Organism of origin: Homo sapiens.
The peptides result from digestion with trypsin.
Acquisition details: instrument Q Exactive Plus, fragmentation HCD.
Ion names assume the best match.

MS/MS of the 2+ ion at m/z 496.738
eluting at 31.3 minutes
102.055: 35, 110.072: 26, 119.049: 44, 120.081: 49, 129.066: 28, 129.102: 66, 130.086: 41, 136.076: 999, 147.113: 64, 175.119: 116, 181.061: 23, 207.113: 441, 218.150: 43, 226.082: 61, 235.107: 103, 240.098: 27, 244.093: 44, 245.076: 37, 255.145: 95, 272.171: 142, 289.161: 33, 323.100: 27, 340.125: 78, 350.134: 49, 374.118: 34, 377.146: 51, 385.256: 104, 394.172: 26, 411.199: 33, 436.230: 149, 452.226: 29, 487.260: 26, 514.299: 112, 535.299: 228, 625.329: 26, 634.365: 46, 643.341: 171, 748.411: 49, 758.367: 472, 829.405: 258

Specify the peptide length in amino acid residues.
It contains 8 residues.

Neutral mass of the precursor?
The m/z less the proton mass (1.00728), all multiplied by 2, is 991.461 Da.

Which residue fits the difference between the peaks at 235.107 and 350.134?
A residue mass of 115.027, that of aspartate (D), matches the observed gap of 115.027.

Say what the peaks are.
102.055 is imm. E, 136.076 is imm. Y, 175.119 is y1+, 207.113 is a2+, 235.107 is b2+, 245.076 is internal-DE, 255.145 is y2-NH3+, 272.171 is y2+, 350.134 is b3+, 374.118 is internal-DEE, 385.256 is y3+, 514.299 is y4+, 625.329 is y5-H2O+, 643.341 is y5+, 758.367 is y6+, 829.405 is y7+

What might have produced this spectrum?
YADEEIPR (99%)

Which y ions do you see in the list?
y1, y2, y3, y4, y5, y6 and y7.

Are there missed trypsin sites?
None were missed.

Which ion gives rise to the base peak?
The m/z 136.076 peak is imm. Y, meaning the immonium ion of tyrosine.

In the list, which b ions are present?
b2 and b3.